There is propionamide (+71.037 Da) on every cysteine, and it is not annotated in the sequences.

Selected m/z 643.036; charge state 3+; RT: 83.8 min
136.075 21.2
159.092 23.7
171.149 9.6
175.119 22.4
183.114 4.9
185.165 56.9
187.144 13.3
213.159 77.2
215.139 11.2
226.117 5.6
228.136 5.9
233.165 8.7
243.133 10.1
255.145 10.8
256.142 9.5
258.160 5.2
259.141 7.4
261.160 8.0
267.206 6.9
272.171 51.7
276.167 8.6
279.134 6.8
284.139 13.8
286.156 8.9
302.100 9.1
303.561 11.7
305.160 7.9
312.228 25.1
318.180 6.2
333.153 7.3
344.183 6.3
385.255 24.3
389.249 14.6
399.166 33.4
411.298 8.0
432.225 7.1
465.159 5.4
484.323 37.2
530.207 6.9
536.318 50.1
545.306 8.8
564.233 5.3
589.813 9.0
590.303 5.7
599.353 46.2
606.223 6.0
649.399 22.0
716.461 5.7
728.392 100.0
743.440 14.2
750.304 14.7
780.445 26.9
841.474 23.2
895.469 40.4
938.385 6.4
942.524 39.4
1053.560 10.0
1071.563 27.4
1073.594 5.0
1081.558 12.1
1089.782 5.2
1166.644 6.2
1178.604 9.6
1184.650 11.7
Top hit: VLVVGAGFLETIEDVLPR - high
PTMs: none | Formula: C89H147N21O26 | Monoisotopic mass: 1926.0826 Da | Bond coverage: 13 of 17 | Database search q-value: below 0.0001 | Order taken from the database: V1-L2, G5-F8
Assignments:
* 175.119 = y1
* 185.165 = a2
* 187.144 = int TI-CO
* 213.159 = b2
* 215.139 = int TI
* 228.136 = int VGA
* 233.165 = int FL-CO
* 243.133 = int LE
* 255.145 = y2-NH3
* 261.160 = int FL
* 272.171 = y2
* 312.228 = b3
* 318.180 = int GFL
* 333.153 = int GAGF
* 344.183 = int LET
* 385.255 = y3
* 411.298 = b4
* 484.323 = y4
* 599.353 = y5
* 728.392 = y6
* 743.440 = b8
* 841.474 = y7
* 942.524 = y8
* 1053.560 = y9-H2O
* 1071.563 = y9
* 1166.644 = y10-H2O
* 1184.650 = y10
Likely co-fragmented peptide: VWDEGYPWDMLFITR [z=3] - y2 276.167, b2 286.156, y3 389.249, y4 536.318, y5 649.399, b6 750.304, y6 780.445, y7 895.469, y9 1178.604

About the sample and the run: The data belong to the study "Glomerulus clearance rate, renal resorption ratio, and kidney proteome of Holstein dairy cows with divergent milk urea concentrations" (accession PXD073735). Sample origin: Bos taurus. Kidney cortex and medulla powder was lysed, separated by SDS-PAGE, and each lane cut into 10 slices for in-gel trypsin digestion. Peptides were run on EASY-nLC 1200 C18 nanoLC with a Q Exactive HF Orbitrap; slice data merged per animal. The digest was prepared with trypsin. Spectrometer: Q Exactive HF.